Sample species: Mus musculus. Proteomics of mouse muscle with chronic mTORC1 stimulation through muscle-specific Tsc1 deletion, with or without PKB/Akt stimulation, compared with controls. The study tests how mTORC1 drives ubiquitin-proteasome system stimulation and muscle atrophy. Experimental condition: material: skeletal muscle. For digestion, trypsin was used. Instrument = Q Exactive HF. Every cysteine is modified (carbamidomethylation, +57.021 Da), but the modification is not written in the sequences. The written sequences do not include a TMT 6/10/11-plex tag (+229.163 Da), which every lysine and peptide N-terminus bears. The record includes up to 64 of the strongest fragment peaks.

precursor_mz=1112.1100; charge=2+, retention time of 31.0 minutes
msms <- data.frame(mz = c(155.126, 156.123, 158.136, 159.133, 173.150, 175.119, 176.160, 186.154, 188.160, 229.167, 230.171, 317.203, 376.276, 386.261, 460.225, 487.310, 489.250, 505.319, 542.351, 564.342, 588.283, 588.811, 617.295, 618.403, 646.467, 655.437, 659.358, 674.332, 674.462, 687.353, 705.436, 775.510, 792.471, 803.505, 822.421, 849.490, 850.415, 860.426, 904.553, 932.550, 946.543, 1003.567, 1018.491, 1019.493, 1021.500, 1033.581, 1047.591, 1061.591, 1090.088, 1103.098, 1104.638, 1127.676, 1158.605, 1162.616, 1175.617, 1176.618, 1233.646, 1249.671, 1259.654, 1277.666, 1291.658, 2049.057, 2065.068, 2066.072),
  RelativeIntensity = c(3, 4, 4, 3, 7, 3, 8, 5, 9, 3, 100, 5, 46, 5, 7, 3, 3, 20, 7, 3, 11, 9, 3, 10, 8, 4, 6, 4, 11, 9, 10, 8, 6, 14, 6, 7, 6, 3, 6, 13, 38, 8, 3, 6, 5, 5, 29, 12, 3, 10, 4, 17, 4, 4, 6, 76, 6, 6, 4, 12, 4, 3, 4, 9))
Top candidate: SKEEEDTPGSSLEK
Posterior probability: 0.99
Other contenders: n/a
Mods: only the fixed ones
Molecular formula: C86[13C]12H162N19[15N]3O35
Monoisotopic mass: 2222.1887 Da
Error: +7.5 ppm
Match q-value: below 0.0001
Protein match: Supervillin (Svil, Q8K4L3)
Protein positions: 56-69
Neutral mass: 2222.205 Da
Peak assignments: 230.171 whole tag, 317.203 b1, 376.276 y1, 487.310 y2-H2O, 505.319 y2, 618.403 y3, 646.467 a2, 674.462 b2, 705.436 y4, 775.510 a3, 792.471 y5, 803.505 b3, 849.490 y6, 904.553 a4, 932.550 b4, 946.543 y7, 1047.591 y8, 1061.591 b5, 1103.098 parent-H2O 2+, 1158.605 b6-H2O, 1162.616 y9, 1176.618 b6, 1249.671 a7, 1259.654 b7-H2O, 1277.666 b7, 1291.658 y10